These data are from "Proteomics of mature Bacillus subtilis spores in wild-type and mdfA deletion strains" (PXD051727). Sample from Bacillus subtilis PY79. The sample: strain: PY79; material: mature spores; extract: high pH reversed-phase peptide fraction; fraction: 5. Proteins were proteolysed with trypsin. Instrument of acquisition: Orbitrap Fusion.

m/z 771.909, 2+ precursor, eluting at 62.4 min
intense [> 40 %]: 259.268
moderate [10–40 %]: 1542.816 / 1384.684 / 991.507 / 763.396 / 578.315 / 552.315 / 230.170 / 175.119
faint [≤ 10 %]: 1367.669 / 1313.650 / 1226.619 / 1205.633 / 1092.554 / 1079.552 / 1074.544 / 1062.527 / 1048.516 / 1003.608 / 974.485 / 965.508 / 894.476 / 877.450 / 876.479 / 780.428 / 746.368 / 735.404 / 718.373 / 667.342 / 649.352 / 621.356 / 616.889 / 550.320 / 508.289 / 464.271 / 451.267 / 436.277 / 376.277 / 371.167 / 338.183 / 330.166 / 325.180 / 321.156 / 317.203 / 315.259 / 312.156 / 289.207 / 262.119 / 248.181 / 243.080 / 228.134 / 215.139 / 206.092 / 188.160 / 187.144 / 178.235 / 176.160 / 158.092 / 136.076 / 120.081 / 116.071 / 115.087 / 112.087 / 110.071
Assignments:
175.119: y_1
338.183: y_2
451.267: y_3
552.315: y_4
667.342: y_5
780.428: y_6
894.476: y_7
965.508: y_8
1079.552: y_9
1226.619: y_10
317.203: b_1
464.271: b_2
578.315: b_3
649.352: b_4
763.396: b_5
876.479: b_6
991.507: b_7
1092.554: b_8
1205.633: b_9
158.092: y_1-NH3
321.156: y_2-NH3
877.450: y_7-NH3
1062.527: y_9-NH3
746.368: b_5-NH3
974.485: b_7-NH3
1074.544: b_8-H2O
289.207: a_1
436.277: a_2
550.320: a_3
621.356: a_4
735.404: a_5
1542.816: parent
187.144: TL-CO internal
215.139: TL internal
228.134: NL internal
262.119: FN internal
312.156: LDT-H2O internal
330.166: LDT internal
112.087: Imm-R-NH3
120.081: Imm-F
136.076: Imm-Y
230.170: cleaved tag
Leading candidate: (+229.16)-SFNANLDTLYR
Assignment confidence: confident
Mods: a TMT 6/10/11-plex tag on the N-terminus; Formula: C66[13C]4H108N17[15N]O21; Share of listed intensity explained: 57%; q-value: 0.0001; Source protein: Zinc-dependent sulfurtransferase SufU (sufU, O32163); Residues: 2-12; Species: Bacillus subtilis; Neutral mass: 1541.803 Da; Residues whose order the peaks leave open: none